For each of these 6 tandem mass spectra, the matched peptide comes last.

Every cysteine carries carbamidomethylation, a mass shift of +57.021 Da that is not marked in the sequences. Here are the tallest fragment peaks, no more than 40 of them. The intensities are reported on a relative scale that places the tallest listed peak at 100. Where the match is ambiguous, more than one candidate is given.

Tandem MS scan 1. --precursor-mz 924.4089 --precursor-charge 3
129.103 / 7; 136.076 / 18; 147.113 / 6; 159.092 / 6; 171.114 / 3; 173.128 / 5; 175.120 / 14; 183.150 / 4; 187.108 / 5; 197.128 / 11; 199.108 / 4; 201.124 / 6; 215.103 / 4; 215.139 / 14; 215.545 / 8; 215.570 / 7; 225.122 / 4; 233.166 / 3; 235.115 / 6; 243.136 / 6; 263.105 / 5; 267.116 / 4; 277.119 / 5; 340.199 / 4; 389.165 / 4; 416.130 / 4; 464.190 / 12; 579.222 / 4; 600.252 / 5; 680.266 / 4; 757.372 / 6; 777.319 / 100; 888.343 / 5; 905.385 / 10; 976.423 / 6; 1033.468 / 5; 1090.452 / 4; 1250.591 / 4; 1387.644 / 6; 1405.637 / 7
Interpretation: EIENYPHFFLDFENAQPTDCER - highly likely
Peak identities: {"imm(Y)": 136.08, "int PT-CO": 171.11, "y1": 175.12, "int PT": 199.11, "a2": 215.14, "b2-H2O": 225.12, "b2": 243.14, "int DF": 263.11, "int FE": 277.12, "y6++": 389.17, "y3": 464.19, "y4": 579.22, "y5": 680.27, "int PHFFLD": 757.37, "y6": 777.32, "y7-NH3": 888.34, "y7": 905.39, "y8": 976.42, "y9": 1090.45, "b11-H2O": 1387.64, "b11": 1405.64}

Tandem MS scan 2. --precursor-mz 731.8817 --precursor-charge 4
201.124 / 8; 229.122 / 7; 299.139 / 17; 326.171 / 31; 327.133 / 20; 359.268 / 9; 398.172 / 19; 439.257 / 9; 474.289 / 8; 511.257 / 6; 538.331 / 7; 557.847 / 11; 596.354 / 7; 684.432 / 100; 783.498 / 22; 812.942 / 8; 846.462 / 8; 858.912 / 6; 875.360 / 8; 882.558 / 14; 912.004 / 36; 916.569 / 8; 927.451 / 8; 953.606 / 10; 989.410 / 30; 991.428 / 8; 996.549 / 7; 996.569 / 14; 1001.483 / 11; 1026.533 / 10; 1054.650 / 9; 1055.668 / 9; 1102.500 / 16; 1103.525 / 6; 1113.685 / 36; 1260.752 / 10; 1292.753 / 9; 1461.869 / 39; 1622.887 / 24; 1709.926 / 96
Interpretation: YYALCGFGGILSCGITHTAVVPLDLVK - almost certain
Peak identities: {"int LS": 201.12, "a2": 299.14, "int PLD": 326.17, "b2": 327.13, "y3": 359.27, "b3": 398.17, "int PLDL": 439.26, "y4": 474.29, "b4": 511.26, "y11++": 596.35, "y6": 684.43, "y7": 783.50, "y16-H2O++": 846.46, "b7": 875.36, "y8": 882.56, "y17++": 912.00, "y9": 953.61, "b9": 989.41, "y10": 1054.65, "b10": 1102.50, "y12": 1292.75, "y15": 1622.89, "y16": 1709.93}

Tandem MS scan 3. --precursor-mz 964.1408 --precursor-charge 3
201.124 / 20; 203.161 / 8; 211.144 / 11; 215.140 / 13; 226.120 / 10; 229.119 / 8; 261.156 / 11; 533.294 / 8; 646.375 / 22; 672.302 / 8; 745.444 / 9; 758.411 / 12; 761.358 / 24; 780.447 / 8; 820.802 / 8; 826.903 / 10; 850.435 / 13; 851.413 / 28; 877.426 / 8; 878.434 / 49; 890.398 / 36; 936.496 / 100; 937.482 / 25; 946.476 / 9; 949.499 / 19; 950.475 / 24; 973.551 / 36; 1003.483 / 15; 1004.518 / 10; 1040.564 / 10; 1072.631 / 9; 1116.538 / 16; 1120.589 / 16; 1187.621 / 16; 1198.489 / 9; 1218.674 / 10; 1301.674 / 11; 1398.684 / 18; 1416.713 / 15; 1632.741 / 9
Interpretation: SHDPNPIEINDEIDNDVDLVLASVEK - highly likely
Peak identities: {"y5": 533.29, "y6": 646.38, "b12-H2O++": 672.30, "y7": 745.44, "b7": 761.36, "y16-H2O++": 878.43, "b8": 890.40, "y9": 973.55, "b9": 1003.48, "y10": 1072.63, "y12": 1301.67, "y13-H2O": 1398.68, "y13": 1416.71}

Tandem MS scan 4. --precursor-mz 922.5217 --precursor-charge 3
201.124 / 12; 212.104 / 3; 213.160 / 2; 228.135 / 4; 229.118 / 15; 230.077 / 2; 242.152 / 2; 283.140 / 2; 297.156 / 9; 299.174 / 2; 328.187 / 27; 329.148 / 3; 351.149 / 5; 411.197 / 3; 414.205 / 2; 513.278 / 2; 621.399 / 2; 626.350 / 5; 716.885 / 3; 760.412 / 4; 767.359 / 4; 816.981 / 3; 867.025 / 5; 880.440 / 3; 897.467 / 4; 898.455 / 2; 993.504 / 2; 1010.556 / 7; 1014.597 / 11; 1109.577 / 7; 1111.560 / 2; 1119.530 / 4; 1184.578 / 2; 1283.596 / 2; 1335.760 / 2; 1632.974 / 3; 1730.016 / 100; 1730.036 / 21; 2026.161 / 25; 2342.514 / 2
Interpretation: DIVINANPAQPPLSLLVLHALLCQR - highly likely
Peak identities: {"a2": 201.12, "int NP": 212.10, "int IV": 213.16, "int IN": 228.14, "b2": 229.12, "int ANP": 283.14, "int PAQ": 297.16, "b3": 328.19, "int NPAQ": 411.20, "int PPLSLL": 621.40, "b6": 626.35, "y6": 760.41, "y14++": 816.98, "y7-NH3": 880.44, "y7": 897.47, "y8": 1010.56, "y14": 1632.97, "y15": 1730.02, "y18": 2026.16}

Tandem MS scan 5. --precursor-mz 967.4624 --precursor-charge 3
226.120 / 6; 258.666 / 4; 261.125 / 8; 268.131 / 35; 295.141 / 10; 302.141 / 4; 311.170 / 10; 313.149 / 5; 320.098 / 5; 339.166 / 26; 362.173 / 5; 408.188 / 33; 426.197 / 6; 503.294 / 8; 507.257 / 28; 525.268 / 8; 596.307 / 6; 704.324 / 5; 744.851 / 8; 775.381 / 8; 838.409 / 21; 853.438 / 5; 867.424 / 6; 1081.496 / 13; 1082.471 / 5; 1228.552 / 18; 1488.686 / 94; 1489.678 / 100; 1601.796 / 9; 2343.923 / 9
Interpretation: (ac)-AGPASVAGDVFVDALPYFDQGYDATGVR - highly likely
Peak identities: {"int GPA": 226.12, "int PY": 261.13, "b3": 268.13, "a4": 311.17, "b4": 339.17, "int DVF": 362.17, "b5-H2O": 408.19, "b5": 426.20, "y5": 503.29, "b6-H2O": 507.26, "b6": 525.27, "b7": 596.31, "y13++": 744.85, "y8": 838.41, "b10": 867.42, "y10": 1081.50, "y11": 1228.55, "y13": 1488.69, "y13 isotope": 1489.68}

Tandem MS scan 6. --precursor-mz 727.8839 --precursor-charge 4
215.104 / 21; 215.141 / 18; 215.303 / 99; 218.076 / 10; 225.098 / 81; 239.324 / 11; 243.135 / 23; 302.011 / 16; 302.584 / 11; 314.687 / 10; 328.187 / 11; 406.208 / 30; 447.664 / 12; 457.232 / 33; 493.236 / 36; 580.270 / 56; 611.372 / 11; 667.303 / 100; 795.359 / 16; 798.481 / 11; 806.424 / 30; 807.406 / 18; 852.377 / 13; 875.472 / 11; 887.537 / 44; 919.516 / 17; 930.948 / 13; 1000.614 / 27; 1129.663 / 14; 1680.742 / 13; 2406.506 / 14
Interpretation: SHPSLVNAIILILHSVTSSSGQSSSGSSR - highly likely
Peak identities: {"b2": 225.10, "y4": 406.21, "y5": 493.24, "y6": 580.27, "y7": 667.30, "y8": 795.36, "b15++": 798.48, "b8": 806.42, "y9": 852.38, "b9": 919.52}

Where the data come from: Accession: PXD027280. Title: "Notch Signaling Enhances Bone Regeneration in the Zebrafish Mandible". Sample: Danio rerio. Enzyme: trypsin. Mass spectrometer: Q Exactive HF. Multiply charged fragments may be listed at their singly charged m/z, since the data were charge-deconvoluted.